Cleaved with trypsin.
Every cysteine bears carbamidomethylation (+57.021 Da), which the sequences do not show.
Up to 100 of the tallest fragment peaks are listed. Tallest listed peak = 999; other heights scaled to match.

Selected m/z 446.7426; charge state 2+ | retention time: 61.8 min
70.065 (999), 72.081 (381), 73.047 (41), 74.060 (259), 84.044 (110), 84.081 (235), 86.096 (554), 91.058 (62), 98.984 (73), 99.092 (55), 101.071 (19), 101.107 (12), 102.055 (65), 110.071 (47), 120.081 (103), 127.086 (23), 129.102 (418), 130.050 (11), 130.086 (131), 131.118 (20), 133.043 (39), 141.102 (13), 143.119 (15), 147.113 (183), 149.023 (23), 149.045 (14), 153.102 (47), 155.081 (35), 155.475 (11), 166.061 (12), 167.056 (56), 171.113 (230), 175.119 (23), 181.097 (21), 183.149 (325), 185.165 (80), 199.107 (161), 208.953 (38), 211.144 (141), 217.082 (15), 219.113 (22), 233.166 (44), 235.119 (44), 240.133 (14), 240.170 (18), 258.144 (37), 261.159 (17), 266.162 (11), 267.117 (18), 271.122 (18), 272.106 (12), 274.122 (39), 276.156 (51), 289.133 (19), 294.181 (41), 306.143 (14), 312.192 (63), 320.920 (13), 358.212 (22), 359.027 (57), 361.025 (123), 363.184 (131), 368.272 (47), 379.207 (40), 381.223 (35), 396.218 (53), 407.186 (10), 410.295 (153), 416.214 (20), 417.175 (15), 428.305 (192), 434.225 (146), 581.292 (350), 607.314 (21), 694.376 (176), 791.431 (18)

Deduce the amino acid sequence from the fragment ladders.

With a charge of 2+, the precursor at m/z 446.7426 amounts to 891.471 Da as a neutral molecule.

y series (read from the C-terminus; start 19.018, water plus a proton):
y1 147.113: +128.095 = K
y2 276.156: +129.043 = E
y3 363.184: +87.028 = S
y4 434.225: +71.041 = A
y5 581.292: +147.067 = F
y6 694.376: +113.084 = L/I
y7 791.431: +97.055 = P
Taking the last y ion from MH+ leaves 101.05 = T

b-ion ladder, read starting at the N-terminus, from a single proton (1.007):
b2 199.107: +198.100 = a gap, perhaps P + T
b3 312.192: +113.085 = L/I

The peptide TPLFASEK is the match, with a theoretical mass of 891.470 Da. The masses do not tell L from I, so that choice is not read from the ladders.

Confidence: 99%
Interpreted peaks:
| m/z | ion |
|---|---|
| 147.113 | y1 |
| 276.156 | y2 |
| 363.184 | y3 |
| 434.225 | y4 |
| 581.292 | y5 |
| 694.376 | y6 |
| 791.431 | y7 |
| 396.218 | y7(2+) |
| 199.107 | b2 |
| 312.192 | b3 |
| 129.102 | y1-18 |
| 130.086 | y1-17 |
| 258.144 | y2-18 |
| 416.214 | y4-18 |
| 181.097 | b2-18 |
| 294.181 | b3-18 |
| 74.060 | a1 |
| 171.113 | a2 |
| 183.149 | int(PL-28) |
| 211.144 | int(PL) |
| 217.082 | int(SE) |
| 219.113 | int(FA) |
| 233.166 | int(LF-28) |
| 261.159 | int(LF) |
| 306.143 | int(FAS) |
| 358.212 | int(PLF) |
| 70.065 | imm(P) |
| 84.044 | imm(E-18) |
| 84.081 | imm(K-17) |
| 86.096 | imm(L/I) |
| 101.107 | imm(K) |
| 102.055 | imm(E) |
| 120.081 | imm(F) |